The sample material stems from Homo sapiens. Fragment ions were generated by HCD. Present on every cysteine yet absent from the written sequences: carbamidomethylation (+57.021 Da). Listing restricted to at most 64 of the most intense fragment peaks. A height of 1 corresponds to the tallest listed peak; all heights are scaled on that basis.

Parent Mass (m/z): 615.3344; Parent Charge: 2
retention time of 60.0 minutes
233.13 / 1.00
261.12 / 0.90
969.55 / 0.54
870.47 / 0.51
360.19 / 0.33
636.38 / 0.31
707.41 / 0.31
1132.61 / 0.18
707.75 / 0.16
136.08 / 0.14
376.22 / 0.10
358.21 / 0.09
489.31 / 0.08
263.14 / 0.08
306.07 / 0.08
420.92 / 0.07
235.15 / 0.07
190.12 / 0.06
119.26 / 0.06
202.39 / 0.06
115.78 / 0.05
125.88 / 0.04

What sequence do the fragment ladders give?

The neutral mass calculated from the precursor m/z 615.3344 and charge 2+ is 1228.654 Da.

In the y series, reading runs from the C-terminus and begins at water plus a proton (19.018):
y(n) 376.22: +357.20 = an unassigned stretch
y(n) 489.31: +113.09 = L/I
y(n) 636.38: +147.07 = F
y(n) 707.41: +71.03 = A
y(n) 870.47: +163.06 = Y
y(n) 969.55: +99.08 = V
y(n) 1132.61: +163.06 = Y
Difference between MH+ and the last y ion: 97.05 = P

b ladder, starting at 1.007 for a proton, read from the N-terminus:
b2 261.12: +260.11 = perhaps L/I + M(+15.99), or P + Y (order unknown)
b3 360.19: +99.07 = V

Result: PYVYAFL<gap 357.20>, incomplete where a mass is shown. Read L as L or I.

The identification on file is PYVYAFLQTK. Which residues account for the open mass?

357.20: QTK, 357.201 by calculation
Whole peptide: calculated 1228.649 Da, measured 1228.654.

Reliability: 99%
Marked peaks:
imm Y 136.08
a2 233.13
int(YV-CO) 235.15
b2 261.12
int(YV) 263.14
y3-H2O 358.21
b3 360.19
y3 376.22
y4 489.31
y5 636.38
y6 707.41
y7 870.47
y8 969.55
y9 1132.61